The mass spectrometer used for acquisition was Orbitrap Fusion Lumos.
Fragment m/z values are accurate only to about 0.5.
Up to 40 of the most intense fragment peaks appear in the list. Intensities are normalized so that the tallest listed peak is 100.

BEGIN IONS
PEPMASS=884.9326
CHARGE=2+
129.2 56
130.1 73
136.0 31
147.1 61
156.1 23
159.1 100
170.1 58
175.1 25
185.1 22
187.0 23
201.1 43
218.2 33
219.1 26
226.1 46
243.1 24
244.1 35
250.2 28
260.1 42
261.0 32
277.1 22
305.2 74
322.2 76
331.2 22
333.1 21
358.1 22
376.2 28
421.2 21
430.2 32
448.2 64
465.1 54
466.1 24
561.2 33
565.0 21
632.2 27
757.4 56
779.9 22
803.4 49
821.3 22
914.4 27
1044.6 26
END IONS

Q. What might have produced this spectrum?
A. WYDLM(+15.99)IQNKDDLAK (confident, 99%)

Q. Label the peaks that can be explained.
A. y1-H2O at 129.2 | y1-NH3 at 130.1 | immonium Y at 136.0 | y1 at 147.1 | y2-NH3 at 201.1 | y2 at 218.2 | a2 at 322.2 | y3 at 331.2 | b2-NH3 at 333.1 | b3 at 465.1 | y5 at 561.2 | y7 at 803.4 | y8-NH3 at 914.4 | y9 at 1044.6

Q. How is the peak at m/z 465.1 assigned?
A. mz=465.1; ion=b3; description=the first 3 residues (WYD), charge 1+